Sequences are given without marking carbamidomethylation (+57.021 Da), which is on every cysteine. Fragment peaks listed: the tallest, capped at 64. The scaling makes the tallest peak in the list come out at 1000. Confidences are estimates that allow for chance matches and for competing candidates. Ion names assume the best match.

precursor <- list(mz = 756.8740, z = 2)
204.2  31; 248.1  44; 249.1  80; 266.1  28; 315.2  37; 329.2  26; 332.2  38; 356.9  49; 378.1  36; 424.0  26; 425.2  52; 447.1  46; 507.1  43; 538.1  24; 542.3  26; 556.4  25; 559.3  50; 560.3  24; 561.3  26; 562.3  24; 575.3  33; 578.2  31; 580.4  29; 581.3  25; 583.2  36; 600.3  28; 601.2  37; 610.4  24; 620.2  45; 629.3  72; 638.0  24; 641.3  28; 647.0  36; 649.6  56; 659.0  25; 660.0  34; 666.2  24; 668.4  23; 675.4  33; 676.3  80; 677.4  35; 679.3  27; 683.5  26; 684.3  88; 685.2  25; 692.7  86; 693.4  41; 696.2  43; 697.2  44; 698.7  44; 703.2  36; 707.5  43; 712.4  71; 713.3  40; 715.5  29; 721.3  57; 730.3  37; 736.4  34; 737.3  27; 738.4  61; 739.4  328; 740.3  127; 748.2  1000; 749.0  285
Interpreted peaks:
204.2 → y2
332.2 → y3
447.1 → y4
575.3 → y5
676.3 → y6
692.7 → y12^2
266.1 → b2
248.1 → b2-18
249.1 → b2-17
378.1 → b3-17
507.1 → b4-17
578.2 → b5-17
748.2 → precursor-18^2
677.4 → y6 isotope
Best match: QHEEANKTKDQGK (confidence 99%)
Formula: C61H101N21O24
Mass error: +0.4 ppm
Explained intensity: 39%
Cleavages seen: 7 of 12
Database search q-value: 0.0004
Protein match: PC4 and SFRS1-interacting protein (Psip1, Q99JF8)
Location: 447-459
Species: Mus musculus

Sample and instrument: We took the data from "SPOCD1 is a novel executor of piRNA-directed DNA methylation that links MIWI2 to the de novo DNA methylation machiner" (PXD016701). The biological material was derived from Mus musculus. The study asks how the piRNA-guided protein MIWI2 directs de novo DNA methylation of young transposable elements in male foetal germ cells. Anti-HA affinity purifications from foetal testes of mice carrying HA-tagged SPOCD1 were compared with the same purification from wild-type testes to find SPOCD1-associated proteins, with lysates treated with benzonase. Conditions of this sample: material: foetal testis; time: embryonic day 16.5; genotype: wild type; treatment: benzonase; extract: anti-HA immunoprecipitation. Proteins were proteolysed with trypsin. The instrument was Orbitrap Fusion Lumos, and the fragmentation method was HCD. Fragment tolerance: 0.5 m/z.